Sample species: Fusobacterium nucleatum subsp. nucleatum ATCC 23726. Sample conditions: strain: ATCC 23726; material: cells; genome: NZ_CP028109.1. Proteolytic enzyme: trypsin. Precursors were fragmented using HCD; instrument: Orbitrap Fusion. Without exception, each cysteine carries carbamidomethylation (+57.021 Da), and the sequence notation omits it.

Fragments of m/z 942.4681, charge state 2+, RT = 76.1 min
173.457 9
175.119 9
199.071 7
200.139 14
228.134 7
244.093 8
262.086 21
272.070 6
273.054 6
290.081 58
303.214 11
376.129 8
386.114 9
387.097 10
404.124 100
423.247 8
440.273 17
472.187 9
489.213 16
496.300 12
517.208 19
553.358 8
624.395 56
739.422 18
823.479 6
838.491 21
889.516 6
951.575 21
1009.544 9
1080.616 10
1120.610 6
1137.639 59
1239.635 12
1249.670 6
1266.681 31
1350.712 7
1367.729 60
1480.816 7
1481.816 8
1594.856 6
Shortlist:
- CENITEGEIVDAIHRK 99%
Chemical formula: C78H130N24O28S
Monoisotopic mass: 1882.9207 Da
Mass error: +0.5 ppm
Intensity explained: 87%
Backbone bonds with an ion: 13 of 15
Species: Fusobacterium nucleatum
Residues the ladder does not order: C1-E2, R15-K16
Peak assignments: 200.139 = internal NI-CO, 228.134 = internal NI, 244.093 = internal EN, 262.086 = a(2), 272.070 = b(2)-H2O, 290.081 = b(2), 303.214 = y(2), 376.129 = a(3), 386.114 = b(3)-H2O, 387.097 = b(3)-NH3, 404.124 = b(3), 423.247 = y(3)-NH3, 440.273 = y(3), 489.213 = a(4), 517.208 = b(4), 553.358 = y(4), 624.395 = y(5), 739.422 = y(6), 838.491 = y(7), 951.575 = y(8), 1080.616 = y(9), 1120.610 = y(10)-NH3, 1137.639 = y(10), 1266.681 = y(11), 1350.712 = y(12)-NH3, 1367.729 = y(12), 1480.816 = y(13), 1481.816 = y(13) iso1, 1594.856 = y(14)